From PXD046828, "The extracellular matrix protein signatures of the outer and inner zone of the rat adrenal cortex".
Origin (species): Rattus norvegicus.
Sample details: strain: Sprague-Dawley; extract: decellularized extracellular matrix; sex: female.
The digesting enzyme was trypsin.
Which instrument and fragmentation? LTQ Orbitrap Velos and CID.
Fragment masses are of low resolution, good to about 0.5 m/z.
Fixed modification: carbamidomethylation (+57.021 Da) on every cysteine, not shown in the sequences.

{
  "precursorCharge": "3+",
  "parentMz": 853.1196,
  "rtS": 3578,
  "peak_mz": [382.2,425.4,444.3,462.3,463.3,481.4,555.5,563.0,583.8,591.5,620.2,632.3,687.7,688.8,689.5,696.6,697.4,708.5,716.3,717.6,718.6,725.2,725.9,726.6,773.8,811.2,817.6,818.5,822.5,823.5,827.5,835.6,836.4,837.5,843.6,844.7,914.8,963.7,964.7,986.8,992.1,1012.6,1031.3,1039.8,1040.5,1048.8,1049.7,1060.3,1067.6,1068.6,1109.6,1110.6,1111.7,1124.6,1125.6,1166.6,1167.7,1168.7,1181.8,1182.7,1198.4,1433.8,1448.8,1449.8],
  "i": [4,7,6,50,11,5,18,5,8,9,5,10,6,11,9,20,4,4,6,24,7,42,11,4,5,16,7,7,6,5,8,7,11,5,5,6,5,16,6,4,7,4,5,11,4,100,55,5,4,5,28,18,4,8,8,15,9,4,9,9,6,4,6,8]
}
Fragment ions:
b5-18	444.3
b5	462.3
b5+i	463.3
y11^2	555.5
b12^2	563.0
y12^2	583.8
b13^2	591.5
b7	632.3
y14^2	688.8
b15^2	696.6
y15^2	717.6
b16^2	725.2
y17^2	822.5
y20^2	963.7
y21^2	992.1
y10	1012.6
y22-18^2	1039.8
y22^2	1048.8
y11	1109.6
y11+i	1110.6
b12	1124.6
y12	1166.6
y12+i	1167.7
y15	1433.8
b16	1448.8
Candidate sequences:
1) GHP(ox)GPLGPQGPIGPLGPP(ox)GP(ox)IGIP(ox)GEK [30%]
2) GHP(ox)GPLGPQGPIGPLGP(ox)P(ox)GPIGIP(ox)GEK [5%]
These differ only in where the modification sits.
Neutral mass: 2556.337 Da